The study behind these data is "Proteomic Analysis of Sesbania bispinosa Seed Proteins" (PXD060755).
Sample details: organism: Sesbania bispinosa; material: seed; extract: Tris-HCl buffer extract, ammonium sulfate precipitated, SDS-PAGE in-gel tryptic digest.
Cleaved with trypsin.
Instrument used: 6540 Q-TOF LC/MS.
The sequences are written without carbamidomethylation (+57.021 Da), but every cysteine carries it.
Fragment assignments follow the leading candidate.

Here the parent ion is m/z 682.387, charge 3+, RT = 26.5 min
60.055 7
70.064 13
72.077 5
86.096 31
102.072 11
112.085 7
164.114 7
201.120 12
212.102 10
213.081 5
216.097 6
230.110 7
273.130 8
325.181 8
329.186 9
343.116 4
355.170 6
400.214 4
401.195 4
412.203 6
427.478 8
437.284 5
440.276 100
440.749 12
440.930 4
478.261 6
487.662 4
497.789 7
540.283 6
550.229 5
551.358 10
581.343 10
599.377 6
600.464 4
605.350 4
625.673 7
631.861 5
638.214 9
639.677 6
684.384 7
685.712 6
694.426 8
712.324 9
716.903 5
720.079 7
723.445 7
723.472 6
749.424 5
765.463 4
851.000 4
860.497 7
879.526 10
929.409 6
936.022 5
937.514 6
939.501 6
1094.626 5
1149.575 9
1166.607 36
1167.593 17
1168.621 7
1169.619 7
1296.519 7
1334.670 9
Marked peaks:
y3 +PGR 329.186
y8 879.526
y8^2+ 440.276
y9^2+ +D 497.789
y13^2+ 716.903
y17^3+ 625.673
b11 1166.607
b13 +PA 1334.670
b18^2+ 936.022
y5-NH3 581.343
y6-NH3 694.426
y7-NH3 765.463
b4-H2O 325.181
b11-NH3 1149.575
int GAT-H2O 212.102
int PD 213.081
int TN 216.097
int GAT 230.110
int PALLR 551.358
immonium P 70.064
immonium L/I 86.096
immonium R-NH3 112.085
b11 isotope 1167.593
Best match: IGATNRPDIIDPALLRPGR (0.85)
Modified residues: none | Chemical formula: C89H153N29O26 | Backbone bonds with an ion: 7 of 18 | Neutral mass: 2044.139 Da | Cleavage: one end was not made by the enzyme | Order not fixed by the main ion series: I1-G2, A3-R6, P7-I10, P12-A13, L14-R16, P17-G18